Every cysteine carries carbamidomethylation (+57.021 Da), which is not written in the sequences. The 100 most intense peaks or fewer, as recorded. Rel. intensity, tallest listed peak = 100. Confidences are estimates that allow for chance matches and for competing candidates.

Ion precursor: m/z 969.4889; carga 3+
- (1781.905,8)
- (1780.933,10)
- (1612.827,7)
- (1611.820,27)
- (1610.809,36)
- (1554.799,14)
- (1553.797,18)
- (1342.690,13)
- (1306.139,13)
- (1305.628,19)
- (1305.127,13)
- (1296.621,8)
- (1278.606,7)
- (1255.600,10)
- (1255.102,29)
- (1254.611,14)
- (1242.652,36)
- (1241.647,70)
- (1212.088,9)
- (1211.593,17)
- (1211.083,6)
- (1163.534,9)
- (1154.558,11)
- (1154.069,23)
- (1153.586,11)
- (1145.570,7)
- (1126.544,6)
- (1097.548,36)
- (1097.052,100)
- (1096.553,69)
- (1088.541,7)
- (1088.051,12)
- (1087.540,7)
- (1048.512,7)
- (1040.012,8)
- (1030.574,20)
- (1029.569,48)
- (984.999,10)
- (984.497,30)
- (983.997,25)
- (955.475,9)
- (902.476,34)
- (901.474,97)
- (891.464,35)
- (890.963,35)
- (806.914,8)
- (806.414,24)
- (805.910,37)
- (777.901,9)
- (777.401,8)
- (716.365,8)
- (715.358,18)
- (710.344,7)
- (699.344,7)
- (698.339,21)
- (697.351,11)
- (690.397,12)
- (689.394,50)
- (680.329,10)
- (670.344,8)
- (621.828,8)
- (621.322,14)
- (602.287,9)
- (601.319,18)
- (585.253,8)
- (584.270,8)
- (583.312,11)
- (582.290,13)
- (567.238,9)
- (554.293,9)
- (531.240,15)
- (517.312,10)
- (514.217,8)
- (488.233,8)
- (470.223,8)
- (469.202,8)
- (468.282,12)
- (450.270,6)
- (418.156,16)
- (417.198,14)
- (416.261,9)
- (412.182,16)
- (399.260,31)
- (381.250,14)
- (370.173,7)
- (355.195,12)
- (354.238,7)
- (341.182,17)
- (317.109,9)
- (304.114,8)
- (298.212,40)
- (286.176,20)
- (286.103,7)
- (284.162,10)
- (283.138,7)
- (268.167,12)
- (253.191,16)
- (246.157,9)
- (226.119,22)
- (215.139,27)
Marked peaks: 246.157 = y_2 +AR, 416.261 = y_4 +GL, 517.312 = y_5 +T, 689.394 = y_7 +TA, 901.474 = y_9 +PD, 1029.569 = y_10 +K, 1241.647 = y_12 +PD, 621.322 = y_12²⁺, 1342.690 = y_13 +T, 1553.797 = y_15 +PN, 777.401 = y_15²⁺, 1610.809 = y_16 +G, 805.910 = y_16²⁺, 1780.933 = y_18 +GI, 890.963 = y_18²⁺, 955.475 = y_19²⁺ +E, 983.997 = y_20²⁺ +G, 1096.553 = y_22²⁺ +PQ, 1153.586 = y_23²⁺ +N, 1211.083 = y_24²⁺ +D, 1254.611 = y_25²⁺ +S, 1305.127 = y_26²⁺ +T, 298.212 = b_3 +LAL, 399.260 = b_4 +T, 601.319 = b_6 +SD, 715.358 = b_7 +N, 1126.544 = b_11, 1087.540 = y_22-H2O²⁺, 1088.051 = y_22-NH3²⁺, 381.250 = b_4-H2O, 468.282 = b_5-H2O, 583.312 = b_6-H2O, 697.351 = b_7-H2O, 698.339 = b_7-NH3, 215.139 = internal LT, 226.119 = internal PQ, 268.167 = internal IGP, 283.138 = internal PQG, 286.103 = internal TSD-H2O, 286.176 = internal ALT, 304.114 = internal TSD, 317.109 = internal SDN, 341.182 = internal PDK, 370.173 = internal GPNT, 412.182 = internal PQGE, 417.198 = internal LTSD, 418.156 = internal TSDN, 469.202 = internal PQGEG, 582.290 = internal PQGEGI, 621.828 = y_12²⁺ 13C, 690.397 = y_7 13C, 699.344 = b_7-NH3 13C, 716.365 = b_7 13C, 777.901 = y_15²⁺ 13C, 806.414 = y_16²⁺ 13C, 806.914 = y_16²⁺ 13C2, 891.464 = y_18²⁺ 13C, 902.476 = y_9 13C, 984.497 = y_20²⁺ 13C, 984.999 = y_20²⁺ 13C2, 1030.574 = y_10 13C, 1097.052 = y_22²⁺ 13C, 1097.548 = y_22²⁺ 13C2, 1211.593 = y_24²⁺ 13C, 1212.088 = y_24²⁺ 13C2, 1242.652 = y_12 13C, 1305.628 = y_26²⁺ 13C, 1306.139 = y_26²⁺ 13C2, 1554.799 = y_15 13C, 1611.820 = y_16 13C, 1612.827 = y_16 13C2
Likeliest peptide: LALTSDNPQGEGIGPNTPDKPDTATGLAR
ID confidence: near certain
Not ruled out: nothing close
Monoisotopic mass: 2905.4417 Da | Precursor mass error: +1.1 ppm | Measured neutral mass: 2905.445 Da | Residues the ladder does not order: L1-L3, P8-Q9, G12-I13, P15-N16, P18-D19, P21-D22, T23-A24, G26-L27, A28-R29

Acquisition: Sample organism: Microbacterium sp. Sample details: strain: HG3. Enzyme: trypsin. These spectra were measured on Q Exactive HF.